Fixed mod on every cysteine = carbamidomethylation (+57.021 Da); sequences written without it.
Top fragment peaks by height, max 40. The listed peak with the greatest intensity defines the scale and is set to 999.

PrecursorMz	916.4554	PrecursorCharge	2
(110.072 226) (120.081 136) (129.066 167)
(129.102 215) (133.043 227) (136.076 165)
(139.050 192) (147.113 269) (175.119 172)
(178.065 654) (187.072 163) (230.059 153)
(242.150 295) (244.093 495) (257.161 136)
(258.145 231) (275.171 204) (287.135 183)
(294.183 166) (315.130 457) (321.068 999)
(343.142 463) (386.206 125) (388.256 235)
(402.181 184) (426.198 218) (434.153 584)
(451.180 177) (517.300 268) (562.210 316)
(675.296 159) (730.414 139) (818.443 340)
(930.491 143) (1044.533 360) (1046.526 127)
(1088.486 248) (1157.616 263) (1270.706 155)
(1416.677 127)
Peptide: CCLQLINAENVEIQK, very high
Modified residues: only the fixed ones | Chemical formula: C76H130N22O26S2 | Calculated monoisotopic mass: 1830.8968 Da | Mass error: -0.3 ppm | Intensity explained: 60% | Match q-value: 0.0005 | Protein: NBAS subunit of NRZ tethering complex isoform X2 (LOC118281808, A0A9R0EYA9) | Residues: 1105-1119 | Taxon: Spodoptera frugiperda | Measured neutral mass: 1830.896 Da | Order not fixed by the main ion series: A8-E9, N10-V11
Peak annotations:
147.113  y1
275.171  y2
388.256  y3
517.300  y4
730.414  y6
930.491  y8
1044.533  y9
1157.616  y10
1270.706  y11
321.068  b2
434.153  b3
562.210  b4
675.296  b5
129.102  y1-H2O
257.161  y2-H2O
258.145  y2-NH3
133.043  a1
242.150  int(LQ)
244.093  int(EN)
315.130  int(NAE)
402.181  int(CLQ)

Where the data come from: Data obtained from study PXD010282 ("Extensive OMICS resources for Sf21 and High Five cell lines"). Species listed for the study: Spodoptera frugiperda and Trichoplusia ni. Sample conditions: strain: Sf21; material: cells; extract: tryptic peptides, high pH reversed-phase prefractionated; method: MaxQuant Andromeda peak list, HCD FTMS. The digesting enzyme was trypsin. Where isotope peaks gave a fragment's charge, it was converted to its singly charged m/z.